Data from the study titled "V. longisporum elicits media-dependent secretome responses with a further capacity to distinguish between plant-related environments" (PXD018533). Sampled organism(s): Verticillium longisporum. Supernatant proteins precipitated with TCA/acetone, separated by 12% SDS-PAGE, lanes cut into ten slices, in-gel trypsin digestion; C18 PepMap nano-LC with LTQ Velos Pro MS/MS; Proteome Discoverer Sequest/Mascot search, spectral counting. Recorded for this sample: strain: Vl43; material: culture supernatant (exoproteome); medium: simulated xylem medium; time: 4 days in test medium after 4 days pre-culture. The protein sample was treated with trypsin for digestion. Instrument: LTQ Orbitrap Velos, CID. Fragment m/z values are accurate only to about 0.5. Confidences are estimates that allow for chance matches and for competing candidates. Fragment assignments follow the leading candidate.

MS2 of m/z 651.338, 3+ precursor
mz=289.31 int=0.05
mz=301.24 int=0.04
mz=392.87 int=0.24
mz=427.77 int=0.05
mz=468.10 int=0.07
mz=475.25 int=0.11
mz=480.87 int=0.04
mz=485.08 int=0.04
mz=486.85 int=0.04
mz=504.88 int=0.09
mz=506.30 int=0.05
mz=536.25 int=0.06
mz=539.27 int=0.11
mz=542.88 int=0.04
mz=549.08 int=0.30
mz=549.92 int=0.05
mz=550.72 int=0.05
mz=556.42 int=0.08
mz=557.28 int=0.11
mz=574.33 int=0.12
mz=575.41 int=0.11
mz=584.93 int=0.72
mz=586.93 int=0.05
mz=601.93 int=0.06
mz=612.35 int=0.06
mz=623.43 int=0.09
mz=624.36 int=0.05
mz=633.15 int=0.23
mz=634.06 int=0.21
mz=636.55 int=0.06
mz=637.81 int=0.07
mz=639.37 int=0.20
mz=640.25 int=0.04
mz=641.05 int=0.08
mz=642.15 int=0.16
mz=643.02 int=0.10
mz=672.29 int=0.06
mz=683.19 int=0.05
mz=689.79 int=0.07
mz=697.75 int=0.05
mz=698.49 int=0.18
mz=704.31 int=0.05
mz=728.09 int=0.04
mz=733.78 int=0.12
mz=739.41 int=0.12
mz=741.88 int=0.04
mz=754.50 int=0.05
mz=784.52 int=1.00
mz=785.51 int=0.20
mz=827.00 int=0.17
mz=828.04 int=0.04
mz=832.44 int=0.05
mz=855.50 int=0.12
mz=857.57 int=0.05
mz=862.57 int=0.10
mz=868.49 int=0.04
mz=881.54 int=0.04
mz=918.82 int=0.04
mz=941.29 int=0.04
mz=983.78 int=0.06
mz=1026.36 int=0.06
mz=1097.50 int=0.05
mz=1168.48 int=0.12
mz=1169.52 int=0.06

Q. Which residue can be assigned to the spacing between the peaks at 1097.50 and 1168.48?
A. Subtraction gives 70.98, which matches the residue mass of alanine (A) (71.04).

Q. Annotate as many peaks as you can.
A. 784.52 (y6); 584.93 (b12++); 549.08 (b11++); 392.87 (y6++); 633.15 (b13++); 785.51 (y6 M+1); 698.49 (y13++); 827.00 (y15++); 1168.48 (b12); 739.41 (b15++); 855.50 (y7); 574.33 (y4); 733.78 (y14++); 475.25 (y3); 539.27 (b5-H2O); 557.28 (b5); 504.88 (b10-H2O++); 641.05 (y12++); 1169.52 (b12 M+1); 672.29 (b6); 289.31 (y2); 832.44 (b16++); 1097.50 (b11); 542.88 (y10++); 868.49 (b8)

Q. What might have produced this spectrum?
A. EAVWADPVTGAAPIVWNR (very high, 99%)

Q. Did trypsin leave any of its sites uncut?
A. No missed sites.

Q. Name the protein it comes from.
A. Unsaturated rhamnogalacturonyl hydrolase YteR like protein (HYQ45_007231, A0A8I2ZMJ0), residues 339 to 356; it is shared, with other genes numbering 7.

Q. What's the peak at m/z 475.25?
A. Ion y3 is the peak at m/z 475.25: the last 3 residues (WNR), charge 1+.

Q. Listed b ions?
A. b5, b6, b8, b11, b12, b13, b15 and b16.